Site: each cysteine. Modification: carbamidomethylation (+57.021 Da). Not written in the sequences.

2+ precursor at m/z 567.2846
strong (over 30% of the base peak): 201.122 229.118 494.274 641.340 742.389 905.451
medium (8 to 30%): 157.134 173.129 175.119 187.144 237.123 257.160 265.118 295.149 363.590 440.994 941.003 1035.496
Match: VEYTFGYVR
Assignment confidence: 99%
Chemical formula: C54H76N12O15 | Theoretical neutral mass: 1132.5553 Da | Intensity explained: 82% | Backbone bonds with an ion: 5 of 8 | Observed mass: 1132.555 Da | Residues the ladder does not order: V1-E2, G6-V8
Fragment assignments:
y1 175.119
a2 201.122
b2 229.118
int(YT-CO) 237.123
y2-NH3 257.160
int(YT) 265.118
y4 494.274
y5 641.340
y6 742.389
y7 905.451

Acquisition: The sample: organism: Trichodesmium; material: colonies of mixed morphology; setting: open ocean surface, subtropical Atlantic; extract: SDS protein extract, tryptic digest. Digested with trypsin. The mass spectrometer was Q Exactive HF.